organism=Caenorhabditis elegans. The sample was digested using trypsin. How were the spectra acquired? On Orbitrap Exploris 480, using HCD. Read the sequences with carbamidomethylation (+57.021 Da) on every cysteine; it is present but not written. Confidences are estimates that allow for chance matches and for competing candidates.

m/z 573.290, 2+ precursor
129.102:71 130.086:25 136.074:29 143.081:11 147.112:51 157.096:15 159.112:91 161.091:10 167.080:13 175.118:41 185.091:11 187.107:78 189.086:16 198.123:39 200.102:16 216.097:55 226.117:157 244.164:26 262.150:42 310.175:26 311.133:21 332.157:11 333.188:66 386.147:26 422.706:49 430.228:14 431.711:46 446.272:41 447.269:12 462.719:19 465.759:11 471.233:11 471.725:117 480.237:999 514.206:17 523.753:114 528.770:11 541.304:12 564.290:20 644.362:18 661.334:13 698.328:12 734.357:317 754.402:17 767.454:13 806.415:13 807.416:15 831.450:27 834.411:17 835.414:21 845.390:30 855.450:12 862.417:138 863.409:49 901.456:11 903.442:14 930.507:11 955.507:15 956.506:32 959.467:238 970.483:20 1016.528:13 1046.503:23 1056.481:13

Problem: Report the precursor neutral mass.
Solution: 1144.565 Da = 2 × (m/z − 1.00728).

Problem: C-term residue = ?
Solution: Arginine [R].

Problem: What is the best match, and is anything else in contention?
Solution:
1) VSPQCQLASR (prob. 0.99)

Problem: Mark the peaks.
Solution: 175.118 (y1), 262.150 (y2), 333.188 (y3), 446.272 (y4), 734.357 (y6), 862.417 (y7), 431.711 (y7^2), 959.467 (y8), 480.237 (y8^2), 1046.503 (y9), 523.753 (y9^2), 187.107 (b2), 845.390 (y7-17), 422.706 (y7-18^2), 471.233 (y8-18^2), 471.725 (y8-17^2), 159.112 (a2), 564.290 (precursor-18^2), 157.096 (internal SP-28), 167.080 (internal SP-18), 185.091 (internal SP), 198.123 (internal PQ-28), 226.117 (internal PQ), 386.147 (internal PQC), 514.206 (internal PQCQ), 698.328 (internal PQCQLA)

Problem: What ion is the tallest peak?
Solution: Identity of m/z 480.237: y8^2 - the last 8 residues (PQCQLASR), charge 2+.

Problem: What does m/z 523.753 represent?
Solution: What appears at m/z 523.753 is y9^2, namely the last 9 residues (SPQCQLASR), charge 2+.